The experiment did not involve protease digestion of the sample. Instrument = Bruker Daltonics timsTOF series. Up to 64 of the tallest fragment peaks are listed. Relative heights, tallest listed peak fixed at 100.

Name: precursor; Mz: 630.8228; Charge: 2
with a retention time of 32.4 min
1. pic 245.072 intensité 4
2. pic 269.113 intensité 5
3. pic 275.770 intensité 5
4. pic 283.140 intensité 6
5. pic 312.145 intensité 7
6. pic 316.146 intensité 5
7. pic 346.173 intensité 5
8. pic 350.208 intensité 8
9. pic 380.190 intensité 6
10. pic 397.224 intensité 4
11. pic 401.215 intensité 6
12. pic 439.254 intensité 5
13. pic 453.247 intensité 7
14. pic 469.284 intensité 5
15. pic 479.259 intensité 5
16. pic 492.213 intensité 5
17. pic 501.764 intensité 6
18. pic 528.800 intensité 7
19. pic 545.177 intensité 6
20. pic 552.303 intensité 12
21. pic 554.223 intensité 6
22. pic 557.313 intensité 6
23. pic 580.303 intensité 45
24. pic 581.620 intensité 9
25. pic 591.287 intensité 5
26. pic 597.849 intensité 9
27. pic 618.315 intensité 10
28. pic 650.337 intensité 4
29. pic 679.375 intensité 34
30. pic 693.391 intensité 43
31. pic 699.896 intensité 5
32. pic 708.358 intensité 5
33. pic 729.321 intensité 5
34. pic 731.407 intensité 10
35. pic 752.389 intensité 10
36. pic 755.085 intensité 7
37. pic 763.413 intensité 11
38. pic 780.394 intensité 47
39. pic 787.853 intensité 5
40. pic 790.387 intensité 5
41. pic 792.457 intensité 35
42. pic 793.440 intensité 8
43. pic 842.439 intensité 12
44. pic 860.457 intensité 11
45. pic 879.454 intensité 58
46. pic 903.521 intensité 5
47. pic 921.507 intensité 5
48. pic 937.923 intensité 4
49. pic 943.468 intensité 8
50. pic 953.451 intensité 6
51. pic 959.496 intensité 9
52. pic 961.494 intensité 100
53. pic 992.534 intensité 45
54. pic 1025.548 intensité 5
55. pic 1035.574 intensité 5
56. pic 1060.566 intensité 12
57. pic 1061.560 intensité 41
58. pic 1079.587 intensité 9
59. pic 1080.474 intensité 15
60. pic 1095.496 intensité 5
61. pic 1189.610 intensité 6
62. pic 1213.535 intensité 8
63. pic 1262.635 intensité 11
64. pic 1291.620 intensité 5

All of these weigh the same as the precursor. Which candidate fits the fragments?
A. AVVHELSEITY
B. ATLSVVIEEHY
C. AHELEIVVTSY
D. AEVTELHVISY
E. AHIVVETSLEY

Option D. The counts of b and y ions that match are 3 for A, 2 for B, 4 for C, 12 for D and 2 for E.

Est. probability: 99%
Peak annotations: 961.494 is y8, 879.454 is b8, 780.394 is b7, 992.534 is b9, 1061.560 is b10-H2O, 1060.566 is y9, 842.439 is y7-H2O, 860.457 is y7, 731.407 is y6, 618.315 is y5, 752.389 is a7, 1079.587 is b10, 943.468 is y8-H2O, 401.215 is b4, 1189.610 is y10, 380.190 is internal-ELH, 269.113 is y2, 479.259 is internal-ELHV